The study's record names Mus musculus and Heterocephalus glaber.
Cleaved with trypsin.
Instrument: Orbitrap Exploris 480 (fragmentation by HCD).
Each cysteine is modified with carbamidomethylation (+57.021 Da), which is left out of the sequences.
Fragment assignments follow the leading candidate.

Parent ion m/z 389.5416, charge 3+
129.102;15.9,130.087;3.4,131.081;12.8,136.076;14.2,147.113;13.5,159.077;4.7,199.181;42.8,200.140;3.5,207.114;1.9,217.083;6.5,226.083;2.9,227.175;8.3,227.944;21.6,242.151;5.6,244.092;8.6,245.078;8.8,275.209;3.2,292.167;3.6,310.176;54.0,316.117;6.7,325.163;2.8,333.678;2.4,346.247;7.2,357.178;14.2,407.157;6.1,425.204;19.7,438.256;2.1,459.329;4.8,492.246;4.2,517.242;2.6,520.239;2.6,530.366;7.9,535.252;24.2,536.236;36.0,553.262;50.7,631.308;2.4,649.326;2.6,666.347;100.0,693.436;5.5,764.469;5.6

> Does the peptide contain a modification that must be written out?
None to report.

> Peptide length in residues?
11 residues.

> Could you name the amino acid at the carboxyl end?
That is lysine (K).

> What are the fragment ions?
147.113 → y1+
275.209 → y2+
346.247 → y3+
459.329 → y4+
530.366 → y5+
693.436 → y6+
764.469 → y7+
159.077 → b2+
129.102 → y1-H2O+
130.087 → y1-NH3+
438.256 → y8-H2O++
131.081 → a2+
136.076 → Imm-Y

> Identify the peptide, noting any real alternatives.
SADEAYAIAKK
Estimated confidence: 0.99

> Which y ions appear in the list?
y1, y2, y3, y4, y5, y6 and y7.

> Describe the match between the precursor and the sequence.
We calculate m/z 389.5399, so the error is +4.3 ppm.

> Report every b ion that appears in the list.
b2.

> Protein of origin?
Succinate--CoA ligase [ADP-forming] subunit beta, mitochondrial (Sucla2, G5BTQ7, Heterocephalus glaber), residues 79 to 89 (not unique: other genes encoding it, 1).